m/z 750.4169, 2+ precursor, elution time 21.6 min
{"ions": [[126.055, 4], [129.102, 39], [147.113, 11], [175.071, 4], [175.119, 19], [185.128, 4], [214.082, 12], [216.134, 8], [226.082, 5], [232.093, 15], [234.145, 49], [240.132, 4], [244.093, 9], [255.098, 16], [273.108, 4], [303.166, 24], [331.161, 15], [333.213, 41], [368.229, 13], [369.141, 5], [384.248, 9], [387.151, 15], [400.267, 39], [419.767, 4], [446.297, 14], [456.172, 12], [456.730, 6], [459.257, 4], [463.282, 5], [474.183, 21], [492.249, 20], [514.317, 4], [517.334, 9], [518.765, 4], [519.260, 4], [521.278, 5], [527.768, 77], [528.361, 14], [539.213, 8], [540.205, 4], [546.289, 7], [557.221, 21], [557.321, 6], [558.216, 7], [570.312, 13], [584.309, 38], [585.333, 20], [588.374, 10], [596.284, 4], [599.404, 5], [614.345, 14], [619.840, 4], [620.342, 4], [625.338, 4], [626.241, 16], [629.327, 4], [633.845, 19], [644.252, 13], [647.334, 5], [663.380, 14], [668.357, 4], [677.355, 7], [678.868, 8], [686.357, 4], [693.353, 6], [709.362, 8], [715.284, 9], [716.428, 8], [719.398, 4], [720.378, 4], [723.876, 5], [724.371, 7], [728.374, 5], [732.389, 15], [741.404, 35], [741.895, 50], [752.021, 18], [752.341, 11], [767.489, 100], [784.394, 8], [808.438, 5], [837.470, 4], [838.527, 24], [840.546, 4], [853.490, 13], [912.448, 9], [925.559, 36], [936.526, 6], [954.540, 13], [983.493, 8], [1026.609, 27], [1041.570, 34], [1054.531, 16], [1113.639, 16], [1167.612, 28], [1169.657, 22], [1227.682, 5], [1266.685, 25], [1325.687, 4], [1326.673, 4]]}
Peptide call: SSGVKSTHQAAIVSK (prob. 0.99)
Formula: C63H110N20O22 | Explained intensity: 54% | From protein: Caldesmon (CALD1, Q05682) | Location: 660-674 | Observed mass: 1498.819 Da
Matched peaks:
* 129.10 = y1-H2O
* 147.11 = y1
* 175.07 = b2
* 185.13 = internal-AI
* 214.08 = b3-H2O
* 216.13 = y2-H2O
* 232.09 = b3
* 234.15 = y2
* 303.17 = a4
* 331.16 = b4
* 333.21 = y3
* 446.30 = y4
* 456.73 = b9++
* 459.26 = b5
* 492.25 = b10++
* 517.33 = y5
* 518.77 = b11-H2O++
* 519.26 = b11-NH3++
* 527.77 = b11++
* 546.29 = b6
* 584.31 = b12++
* 585.33 = y11++
* 588.37 = y6
* 629.33 = b7-H2O
* 633.85 = b13++
* 647.33 = b7
* 663.38 = y13++
* 668.36 = b14-H2O++
* 677.36 = b14++
* 716.43 = y7
* 741.40 = parent-H2O++
* 741.90 = parent-NH3++
* 784.39 = b8
* 853.49 = y8
* 912.45 = b9
* 936.53 = y9-H2O
* 954.54 = y9
* 983.49 = b10
* 1041.57 = y10
* 1054.53 = b11
* 1167.61 = b12
* 1169.66 = y11
* 1266.69 = b13

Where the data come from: The sample is from Homo sapiens. FFPE tissue protein extraction, FASP digestion, SAX fractionation into 6 fractions, super-SILAC heavy-labelled spike-in standard; LC-MS/MS on Q Exactive. Sample details: material: prostate tissue, FFPE radical prostatectomy; extract: whole cell protein extract, FASP digest; method: super-SILAC spike-in, SAX fractionation, Q Exactive. For digestion, trypsin was used. Fragmentation: HCD.